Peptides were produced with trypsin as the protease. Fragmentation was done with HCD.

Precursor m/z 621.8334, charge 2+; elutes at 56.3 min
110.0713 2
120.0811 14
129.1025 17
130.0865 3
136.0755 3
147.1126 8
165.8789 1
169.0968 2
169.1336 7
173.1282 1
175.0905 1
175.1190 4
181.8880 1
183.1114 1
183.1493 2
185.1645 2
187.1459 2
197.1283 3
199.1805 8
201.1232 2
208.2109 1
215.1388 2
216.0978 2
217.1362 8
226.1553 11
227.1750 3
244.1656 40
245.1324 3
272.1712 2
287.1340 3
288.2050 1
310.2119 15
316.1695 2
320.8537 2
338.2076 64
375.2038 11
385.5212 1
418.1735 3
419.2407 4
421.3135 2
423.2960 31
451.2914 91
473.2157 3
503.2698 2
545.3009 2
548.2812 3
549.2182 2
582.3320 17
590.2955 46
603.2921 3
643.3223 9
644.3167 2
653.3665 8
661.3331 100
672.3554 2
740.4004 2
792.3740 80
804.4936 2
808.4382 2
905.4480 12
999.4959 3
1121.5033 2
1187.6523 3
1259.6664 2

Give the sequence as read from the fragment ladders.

The precursor m/z of 621.8334 at charge 2+ translates to a neutral mass of 1241.652 Da.

y ions in order from the C-terminus, measured from water plus a proton (19.018):
y1 147.1126: +128.0948 = K
y2 244.1656: +97.0530 = P
y3 375.2038: +131.0382 = M
y5 590.2955: +215.0917 = a mass that would fit N + T, or Q + S
y6 661.3331: +71.0376 = A
y7 792.3740: +131.0409 = M
MH+ exceeds the last y ion by 450.29, corresponding to unidentified residues

Beginning at a proton (1.007), read the b ions from the N-terminus:
b? 338.2076: +337.2003 = unidentified residues
b? 451.2914: +113.0838 = L/I
b? 582.3320: +131.0406 = M
b? 653.3665: +71.0345 = A
b? 740.4004: +87.0339 = S
b? 999.4959: +259.0955 = a mass that would fit C(+57.02) + V, or M + Q
Last b -> MH+ - H2O (whole peptide): 225.15 = a mass that would fit K + P

b 740.4004 plus y 375.2038 differs from the neutral mass plus two protons by 128.06 = Q

So far the sequence reads (337.2003 Da)LMASQMPK, with masses in place of the unread parts. Leu and Ile weigh the same, so both are written L.

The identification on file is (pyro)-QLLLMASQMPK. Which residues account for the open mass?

Gap 337.2003 -> (pyro)-QLL (337.200)
Peptide mass: 1241.651 Da (calculated).

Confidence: 99%
Peak labels: y1-18 = 129.1025, y1-17 = 130.0865, y1 = 147.1126, a2 = 197.1283, LL-28 internal = 199.1805, SQ internal = 216.0978, LM-28 internal = 217.1362, y2-18 = 226.1553, LL internal = 227.1750, y2 = 244.1656, LM internal = 245.1324, ASQ internal = 287.1340, a3 = 310.2119, LMA internal = 316.1695, b3 = 338.2076, y3 = 375.2038, MASQ internal = 418.1735, a4 = 423.2960, b4 = 451.2914, b5 = 582.3320, y5 = 590.2955, y6-18 = 643.3223, b6 = 653.3665, y6 = 661.3331, b7 = 740.4004, y7 = 792.3740, b9 = 999.4959